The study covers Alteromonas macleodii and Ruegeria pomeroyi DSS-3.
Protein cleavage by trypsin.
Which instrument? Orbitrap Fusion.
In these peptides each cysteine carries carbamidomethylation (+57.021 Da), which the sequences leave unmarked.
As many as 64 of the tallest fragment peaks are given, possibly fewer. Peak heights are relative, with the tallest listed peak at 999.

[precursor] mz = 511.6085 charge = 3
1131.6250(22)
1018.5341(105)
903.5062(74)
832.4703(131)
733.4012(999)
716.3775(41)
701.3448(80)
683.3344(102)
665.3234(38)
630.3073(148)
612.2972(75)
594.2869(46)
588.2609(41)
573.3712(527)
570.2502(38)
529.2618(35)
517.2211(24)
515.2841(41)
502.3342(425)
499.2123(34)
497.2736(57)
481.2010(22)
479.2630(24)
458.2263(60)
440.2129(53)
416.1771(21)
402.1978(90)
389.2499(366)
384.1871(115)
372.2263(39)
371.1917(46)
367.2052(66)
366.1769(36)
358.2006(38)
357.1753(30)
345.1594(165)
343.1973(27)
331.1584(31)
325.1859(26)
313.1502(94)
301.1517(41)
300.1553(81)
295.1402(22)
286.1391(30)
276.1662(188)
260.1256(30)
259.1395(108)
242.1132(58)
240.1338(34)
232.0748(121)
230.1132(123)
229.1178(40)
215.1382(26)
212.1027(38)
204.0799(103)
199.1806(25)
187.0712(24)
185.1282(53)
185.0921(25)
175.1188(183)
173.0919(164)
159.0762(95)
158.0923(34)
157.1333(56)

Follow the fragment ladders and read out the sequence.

Precursor neutral mass is 1531.804 Da (m/z 511.6085, charge state 3+).

From the C-terminus, the y series, with water plus one proton (19.018) as its origin:
y1 175.1188: +156.1010 = R
y2 276.1662: +101.0474 = T
y3 389.2499: +113.0837 = L/I
y4 502.3342: +113.0843 = L/I
y5 573.3712: +71.0370 = A
y6 733.4012: +160.0300 = C(+57.02)
y7 832.4703: +99.0691 = V
y8 903.5062: +71.0359 = A
y9 1018.5341: +115.0279 = D
y10 1131.6250: +113.0909 = L/I
Subtract the last y ion from the whole peptide (MH+): 401.19 = a stretch that the mass alone does not identify

b ions in order from the N-terminus, measured from a proton (1.007):
b2 173.0919: +172.0846 = possibly A + T
b3 260.1256: +87.0337 = S
b4 331.1584: +71.0328 = A
b5 402.1978: +71.0394 = A
b6 515.2841: +113.0863 = L/I
b7 630.3073: +115.0232 = D
b8 701.3448: +71.0375 = A

Combined: [172.0846]SAALDAVCALLTR. These steps give only the mass of each gap. L stands for leucine or isoleucine, which have the same mass.

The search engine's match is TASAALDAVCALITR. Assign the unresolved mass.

172.0846 = TA (calculated 172.085)
Calculated mass 1531.803 Da; observed 1531.804 Da.

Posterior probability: 0.99
What each peak is: [(733.4012, "y6"), (573.3712, "y5"), (502.3342, "y4"), (389.2499, "y3"), (276.1662, "y2"), (175.1188, "y1"), (345.1594, "CAL internal"), (173.0919, "b2"), (630.3073, "b7"), (832.4703, "y7"), (230.1132, "ASA internal"), (232.0748, "CA internal"), (384.1871, "b5-H2O"), (259.1395, "y2-NH3"), (1018.5341, "y9"), (204.0799, "CA-CO internal"), (683.3344, "b8-H2O"), (159.0762, "AS internal"), (313.1502, "b4-H2O"), (402.1978, "b5"), (300.1553, "ALD internal"), (701.3448, "b8"), (612.2972, "b7-H2O"), (903.5062, "y8"), (367.2052, "y6++"), (242.1132, "b3-H2O"), (497.2736, "b6-H2O"), (157.1333, "AL-CO internal"), (185.1282, "AL internal"), (371.1917, "AALD internal"), (515.2841, "b6"), (301.1517, "ASAA internal"), (716.3775, "y14++"), (229.1178, "LD internal"), (372.2263, "y3-NH3"), (212.1027, "ASA-H2O internal"), (358.2006, "y6-H2O++"), (158.0923, "y1-NH3"), (331.1584, "b4"), (260.1256, "b3"), (286.1391, "DAV internal"), (343.1973, "SAAL internal"), (215.1382, "IT internal"), (187.0712, "DA internal"), (1131.6250, "y10")]